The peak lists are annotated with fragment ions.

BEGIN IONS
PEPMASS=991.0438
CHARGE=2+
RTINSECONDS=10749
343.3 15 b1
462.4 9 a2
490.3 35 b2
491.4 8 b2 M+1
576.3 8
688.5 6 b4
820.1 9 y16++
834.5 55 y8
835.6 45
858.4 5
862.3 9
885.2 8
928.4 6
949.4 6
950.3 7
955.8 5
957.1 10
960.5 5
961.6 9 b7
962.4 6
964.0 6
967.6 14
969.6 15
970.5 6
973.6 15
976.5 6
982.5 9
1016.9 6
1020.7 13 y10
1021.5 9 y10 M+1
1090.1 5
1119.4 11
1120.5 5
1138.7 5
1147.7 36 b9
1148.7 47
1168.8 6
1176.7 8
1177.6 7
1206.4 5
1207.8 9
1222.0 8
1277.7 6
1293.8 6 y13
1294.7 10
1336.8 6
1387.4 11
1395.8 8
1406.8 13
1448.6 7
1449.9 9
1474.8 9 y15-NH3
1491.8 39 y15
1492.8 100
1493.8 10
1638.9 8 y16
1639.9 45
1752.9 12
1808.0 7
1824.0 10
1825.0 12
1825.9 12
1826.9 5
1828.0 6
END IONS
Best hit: [TMT6plex]-LFPTSSVADSTLGSLTR
ID confidence: 0.99
Alternative assignments: none close
Modified residues: a TMT 6/10/11-plex tag on the N-terminus | Formula: C84[13C]4H146N21[15N]O29 | Calculated monoisotopic mass: 1980.0731 Da | Precursor mass error: -0.0 ppm | Bond coverage: 5 of 16 | Source protein: Regulating synaptic membrane exocytosis protein 3 (RIMS3, Q9UJD0) | Protein's organism: Homo sapiens | Measured neutral mass: 1980.073 Da | Order not fixed by the main ion series: P3-T4, S5-V7, A8-D9, S10-R17

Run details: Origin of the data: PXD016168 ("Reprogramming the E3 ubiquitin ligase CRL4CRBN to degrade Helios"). Taxonomy: Homo sapiens. The sample: run type: fraction series; strain: Jurkat; material: cells; health: T-cell acute lymphoblastic leukemia cell line; time: 4 hours; tmt channels: vehicle (DMSO) x3, ALV1 1 µM, ALV2 1 µM; fraction: 24. The proteins underwent trypsin digestion. Mass spectrometer Orbitrap Fusion Lumos, fragmentation CID. Fragment m/z values are accurate only to about 0.5.